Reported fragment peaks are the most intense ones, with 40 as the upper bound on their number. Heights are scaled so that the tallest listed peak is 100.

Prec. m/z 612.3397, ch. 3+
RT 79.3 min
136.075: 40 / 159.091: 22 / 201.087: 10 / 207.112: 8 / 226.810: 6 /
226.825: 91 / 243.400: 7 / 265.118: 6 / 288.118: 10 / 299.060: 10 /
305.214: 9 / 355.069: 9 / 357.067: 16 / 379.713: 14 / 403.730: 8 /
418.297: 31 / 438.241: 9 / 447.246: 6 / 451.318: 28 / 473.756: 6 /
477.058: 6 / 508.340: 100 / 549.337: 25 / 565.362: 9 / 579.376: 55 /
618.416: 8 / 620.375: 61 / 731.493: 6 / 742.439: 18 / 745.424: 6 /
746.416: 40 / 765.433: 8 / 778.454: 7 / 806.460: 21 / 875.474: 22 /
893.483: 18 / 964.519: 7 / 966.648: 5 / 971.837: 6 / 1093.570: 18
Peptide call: [TMTpro]-IMAWSAEYAGK[TMTpro] (confident, 99%)
PTMs: a TMTpro tag on the N-terminus and a TMTpro tag on K11 | Elemental formula: C72[13C]14H133N15[15N]4O22S | Monoisotopic mass: 1833.9944 Da | Matched intensity: 63% | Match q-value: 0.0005 | Observed mass: 1833.997 Da | Order taken from the database: none
Interpreted peaks:
136.075: 40 Y immonium / 159.091: 22 W immonium / 201.087: 10 AE internal / 207.112: 8 unknown / 226.810: 6 unknown /
226.825: 91 unknown / 243.400: 7 unknown / 265.118: 6 unknown / 288.118: 10 SAE internal / 299.060: 10 unknown /
305.214: 9 whole tag / 355.069: 9 unknown / 357.067: 16 unknown / 379.713: 14 unknown / 403.730: 8 unknown /
418.297: 31 b1 / 438.241: 9 unknown / 447.246: 6 unknown / 451.318: 28 y1 / 473.756: 6 unknown /
477.058: 6 unknown / 508.340: 100 y2 / 549.337: 25 b2 / 565.362: 9 unknown / 579.376: 55 y3 /
618.416: 8 unknown / 620.375: 61 b3 / 731.493: 6 unknown / 742.439: 18 y4 / 745.424: 6 unknown /
746.416: 40 unknown / 765.433: 8 unknown / 778.454: 7 a4 / 806.460: 21 b4 / 875.474: 22 b5-18 /
893.483: 18 b5 / 964.519: 7 b6 / 966.648: 5 unknown / 971.837: 6 unknown / 1093.570: 18 b7

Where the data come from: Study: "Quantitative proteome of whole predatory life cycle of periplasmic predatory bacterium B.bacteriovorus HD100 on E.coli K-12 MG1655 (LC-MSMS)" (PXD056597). Material from Bdellovibrio bacteriovorus HD100 was analysed. Conditions of this sample: strain: HD100 and K-12 MG1655; material: cell pellet; genotype: wild type; medium: Ca/HEPES buffer. Enzymatic digestion was performed using trypsin. Which instrument? Orbitrap Fusion Lumos.